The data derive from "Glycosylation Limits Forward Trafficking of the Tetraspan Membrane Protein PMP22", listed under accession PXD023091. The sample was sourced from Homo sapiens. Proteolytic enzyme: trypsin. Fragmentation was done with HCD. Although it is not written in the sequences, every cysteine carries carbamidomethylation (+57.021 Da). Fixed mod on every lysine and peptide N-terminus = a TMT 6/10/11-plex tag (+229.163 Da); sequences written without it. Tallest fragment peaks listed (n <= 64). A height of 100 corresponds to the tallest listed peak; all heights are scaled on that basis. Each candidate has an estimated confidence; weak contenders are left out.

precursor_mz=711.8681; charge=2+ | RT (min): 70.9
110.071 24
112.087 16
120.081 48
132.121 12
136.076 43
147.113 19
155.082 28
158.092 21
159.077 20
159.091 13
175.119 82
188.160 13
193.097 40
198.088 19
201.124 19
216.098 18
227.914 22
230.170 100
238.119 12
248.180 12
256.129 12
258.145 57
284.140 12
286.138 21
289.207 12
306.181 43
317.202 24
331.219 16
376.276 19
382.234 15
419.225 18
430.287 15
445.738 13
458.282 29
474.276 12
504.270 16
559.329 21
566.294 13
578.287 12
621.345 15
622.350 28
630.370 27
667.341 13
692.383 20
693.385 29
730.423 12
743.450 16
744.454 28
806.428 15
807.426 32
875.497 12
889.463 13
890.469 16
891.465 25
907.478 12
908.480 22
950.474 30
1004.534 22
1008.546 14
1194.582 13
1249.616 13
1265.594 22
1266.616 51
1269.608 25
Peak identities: {"y1 +R": 175.119, "b1 +S": 317.202, "b2 +I": 430.287, "b3 +E": 559.329, "b4 +A": 630.370, "b5 +L": 743.450, "y1-NH3": 158.092, "a1": 289.207, "Imm-R-NH3": 112.087, "intact tag": 230.170}
Best hit: SIEALMEMNR (0.90)
Chemical formula: C56[13C]4H104N15[15N]O19S2
Theoretical neutral mass: 1421.7210 Da
Precursor error: +0.5 ppm
From protein: Disks large homolog 3 (DLG3, Q92796)
Location: 747-756
Observed mass: 1421.722 Da